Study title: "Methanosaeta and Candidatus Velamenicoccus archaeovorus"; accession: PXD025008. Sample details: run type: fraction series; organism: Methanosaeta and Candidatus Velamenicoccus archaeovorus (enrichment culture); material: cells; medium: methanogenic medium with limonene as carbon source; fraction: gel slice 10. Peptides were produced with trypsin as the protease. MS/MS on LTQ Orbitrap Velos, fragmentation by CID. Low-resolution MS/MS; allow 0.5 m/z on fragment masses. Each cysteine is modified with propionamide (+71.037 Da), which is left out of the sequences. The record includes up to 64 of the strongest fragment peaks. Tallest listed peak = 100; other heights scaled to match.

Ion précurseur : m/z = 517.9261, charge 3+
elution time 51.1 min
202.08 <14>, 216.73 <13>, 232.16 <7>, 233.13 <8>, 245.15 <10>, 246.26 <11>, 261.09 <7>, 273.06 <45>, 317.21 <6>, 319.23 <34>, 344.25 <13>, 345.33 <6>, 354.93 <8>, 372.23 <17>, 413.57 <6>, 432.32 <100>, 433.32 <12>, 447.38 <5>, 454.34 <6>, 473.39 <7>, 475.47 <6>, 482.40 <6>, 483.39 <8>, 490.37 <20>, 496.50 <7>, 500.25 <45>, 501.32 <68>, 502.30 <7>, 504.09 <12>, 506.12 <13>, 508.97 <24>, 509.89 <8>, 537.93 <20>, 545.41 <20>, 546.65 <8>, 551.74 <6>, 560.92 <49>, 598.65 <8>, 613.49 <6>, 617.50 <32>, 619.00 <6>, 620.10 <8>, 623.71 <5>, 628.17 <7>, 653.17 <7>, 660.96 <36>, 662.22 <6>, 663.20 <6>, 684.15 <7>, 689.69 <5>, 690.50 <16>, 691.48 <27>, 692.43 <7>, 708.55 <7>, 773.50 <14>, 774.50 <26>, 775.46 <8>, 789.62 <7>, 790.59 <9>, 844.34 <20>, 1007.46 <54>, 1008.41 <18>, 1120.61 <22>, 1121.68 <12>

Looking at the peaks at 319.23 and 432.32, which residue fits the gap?
The separation is 113.09, consistent with leucine or isoleucine (L/I) at residue mass 113.08.

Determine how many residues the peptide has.
The peptide is 14 residues long.

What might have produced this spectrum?
IGDDINTDYIISGR
How sure: very strong, 99%

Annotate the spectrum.
| m/z | ion |
|---|---|
| 232.16 | y2 |
| 319.23 | y3 |
| 432.32 | y4 |
| 216.73 | y4^2+ |
| 545.41 | y5 |
| 708.55 | y6 |
| 354.93 | y6^2+ |
| 844.34 | b8 |
| 1007.46 | b9 |
| 504.09 | b9^2+ |
| 1120.61 | b10 |
| 560.92 | b10^2+ |
| 617.50 | b11^2+ |
| 660.96 | b12^2+ |
| 690.50 | y6-18 |
| 691.48 | y12^2+ or y6-17 |
| 433.32 | y4 M+1 |
| 1008.41 | b9 M+1 |
| 1121.68 | b10 M+1 |

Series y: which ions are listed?
y2, y3, y4, y5 and y6.

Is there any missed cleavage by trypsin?
No site was missed.